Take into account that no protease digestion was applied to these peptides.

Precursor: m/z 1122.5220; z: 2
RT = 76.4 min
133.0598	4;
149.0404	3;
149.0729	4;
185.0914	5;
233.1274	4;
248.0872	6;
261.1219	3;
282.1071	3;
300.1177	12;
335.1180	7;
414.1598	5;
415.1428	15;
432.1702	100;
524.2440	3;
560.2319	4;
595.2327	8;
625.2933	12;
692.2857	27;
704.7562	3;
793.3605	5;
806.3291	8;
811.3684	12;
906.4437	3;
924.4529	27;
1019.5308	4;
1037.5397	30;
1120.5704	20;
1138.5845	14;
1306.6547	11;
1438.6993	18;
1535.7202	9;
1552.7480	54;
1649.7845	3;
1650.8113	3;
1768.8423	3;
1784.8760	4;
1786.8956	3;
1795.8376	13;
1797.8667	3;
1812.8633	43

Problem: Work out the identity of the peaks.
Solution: 133.0598 -> y1+ | 248.0872 -> y2+ | 335.1180 -> y3+ | 432.1702 -> y4+ | 595.2327 -> y5+ | 692.2857 -> y6+ | 806.3291 -> y7+ | 524.2440 -> b5+ | 625.2933 -> b6+ | 811.3684 -> b7+ | 924.4529 -> b8+ | 1037.5397 -> b9+ | 1138.5845 -> b10+ | 1438.6993 -> b12+ | 1552.7480 -> b13+ | 1812.8633 -> b15+ | 414.1598 -> y4-H2O+ | 415.1428 -> y4-NH3+ | 793.3605 -> b7-H2O+ | 906.4437 -> b8-H2O+ | 1019.5308 -> b9-H2O+ | 1120.5704 -> b10-H2O+ | 1306.6547 -> b11-H2O+ | 1535.7202 -> b13-NH3+ | 1795.8376 -> b15-NH3+ | 1784.8760 -> a15+ | 185.0914 -> internal PS | 233.1274 -> internal PY-CO | 261.1219 -> internal PY | 282.1071 -> internal PSD-H2O | 300.1177 -> internal PSD | 560.2319 -> internal PYPSD

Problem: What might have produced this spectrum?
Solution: ADISHTWLLTWNNPYPSDN
How sure: confident

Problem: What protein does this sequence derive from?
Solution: Interleukin 4 receptor (IL4R, A0ABI0NJ24), residues 136 to 154; it is shared, with other genes numbering 1.

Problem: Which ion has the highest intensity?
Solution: What appears at m/z 432.1702 is y4+, namely the last 4 residues (PSDN), charge 1+.